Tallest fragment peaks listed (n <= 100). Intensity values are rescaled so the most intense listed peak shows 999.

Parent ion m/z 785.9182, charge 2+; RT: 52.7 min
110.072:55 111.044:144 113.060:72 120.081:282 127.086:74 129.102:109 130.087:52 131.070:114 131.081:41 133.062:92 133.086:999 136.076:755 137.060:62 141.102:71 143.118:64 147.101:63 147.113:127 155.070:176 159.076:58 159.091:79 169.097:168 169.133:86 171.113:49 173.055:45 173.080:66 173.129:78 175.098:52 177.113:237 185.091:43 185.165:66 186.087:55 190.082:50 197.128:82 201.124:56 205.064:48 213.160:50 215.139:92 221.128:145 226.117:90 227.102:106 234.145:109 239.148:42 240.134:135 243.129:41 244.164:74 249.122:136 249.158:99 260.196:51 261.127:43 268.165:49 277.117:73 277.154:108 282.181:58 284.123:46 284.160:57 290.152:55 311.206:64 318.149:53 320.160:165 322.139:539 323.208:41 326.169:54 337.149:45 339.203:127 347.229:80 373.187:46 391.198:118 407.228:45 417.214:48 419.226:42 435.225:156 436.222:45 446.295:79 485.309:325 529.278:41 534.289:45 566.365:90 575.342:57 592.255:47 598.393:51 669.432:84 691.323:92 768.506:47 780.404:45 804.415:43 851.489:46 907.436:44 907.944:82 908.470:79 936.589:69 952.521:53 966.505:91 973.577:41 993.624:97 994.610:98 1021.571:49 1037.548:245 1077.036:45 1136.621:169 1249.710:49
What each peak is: 136.076: Y immonium, 322.139: b3, 1037.548: y9, 1136.621: y10, 435.225: b4, 147.113: y1, 234.145: y2, 129.102: y1-18, 966.505: y8, 347.229: y3, 446.295: y4, 159.076: b2, 575.342: y5, 130.087: y1-17, 1249.710: y11, 417.214: b4-18, 851.489: y7, 534.289: b5, 407.228: a4, 131.081: a2
Proposed sequence: SAYLVADYIEVISK (confident, 99%)
Chemical formula: C73H115N15O23
Calculated mass: 1569.8290 Da
Peptide ends: one end was not made by the enzyme
Order taken from the database: S1-A2, Y8-I9

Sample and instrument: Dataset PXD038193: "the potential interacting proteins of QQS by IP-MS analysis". Biological source: Arabidopsis thaliana. The sample: material: anthers; time: flower stage 12-15; genotype: wild type; extract: anti-FLAG immunoprecipitation. Enzyme used for proteolysis: trypsin. Fragmentation: HCD; instrument: LTQ.